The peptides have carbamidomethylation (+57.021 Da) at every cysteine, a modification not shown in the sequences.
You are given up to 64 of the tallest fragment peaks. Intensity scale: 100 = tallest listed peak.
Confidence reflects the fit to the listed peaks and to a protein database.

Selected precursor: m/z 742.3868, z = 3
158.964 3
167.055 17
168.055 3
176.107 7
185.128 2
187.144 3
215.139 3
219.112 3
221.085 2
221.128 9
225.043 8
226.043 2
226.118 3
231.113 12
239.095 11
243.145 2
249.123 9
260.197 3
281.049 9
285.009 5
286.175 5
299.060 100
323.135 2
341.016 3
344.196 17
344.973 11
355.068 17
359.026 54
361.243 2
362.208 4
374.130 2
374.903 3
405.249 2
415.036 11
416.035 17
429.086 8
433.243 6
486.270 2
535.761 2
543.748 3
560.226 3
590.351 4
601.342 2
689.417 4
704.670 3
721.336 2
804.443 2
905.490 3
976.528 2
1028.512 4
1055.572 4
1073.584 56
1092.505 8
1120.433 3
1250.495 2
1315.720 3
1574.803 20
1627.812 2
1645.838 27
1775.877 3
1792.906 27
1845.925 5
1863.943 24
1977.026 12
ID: FTLAFAGSDNKPATDVSAATIK - confident
Modified residues: none
Elemental formula: C99H157N25O33
Organism: Nitrososphaera viennensis
Neutral mass: 2224.139 Da
Residues the ladder does not order: F1-T2, G7-D9, S17-A19, I21-K22
Annotation: 260.20 [y2 +IK], 361.24 [y3 +T], 590.35 [y6 +SAA], 689.42 [y7 +V], 804.44 [y8 +D], 905.49 [y9 +T], 976.53 [y10 +A], 1073.58 [y11 +P], 601.34 [y12^2 +K], 1315.72 [y13 +N], 1574.80 [y16 +GSD], 1645.84 [y17 +A], 1792.91 [y18 +F], 1863.94 [y19 +A], 1977.03 [y20 +L], 249.12 [b2 +FT], 362.21 [b3 +L], 433.24 [b4 +A], 1055.57 [y11-H2O], 1845.93 [y19-H2O], 231.11 [b2-H2O], 344.20 [b3-H2O], 221.13 [a2], 405.25 [a4], 185.13 [internal LA], 187.14 [internal TL-CO], 215.14 [internal TL], 219.11 [internal AF], 243.15 [internal NK], 286.18 [internal TLA], 374.13 [internal GSDN]

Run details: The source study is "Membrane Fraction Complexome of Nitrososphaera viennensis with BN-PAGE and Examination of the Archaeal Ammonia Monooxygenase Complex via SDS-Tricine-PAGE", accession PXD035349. The material is from Nitrososphaera viennensis EN76. Conditions of this sample: strain: EN76; material: membrane fraction; medium: freshwater medium with ammonium chloride and pyruvate; setting: continuous bioreactor culture; extract: n-dodecyl-beta-D-maltoside solubilised membrane proteins, gel bands. Proteolysis was carried out with trypsin. For these measurements the instrument was Q Exactive HF. Charge deconvolution was applied to those fragments whose charge was readable.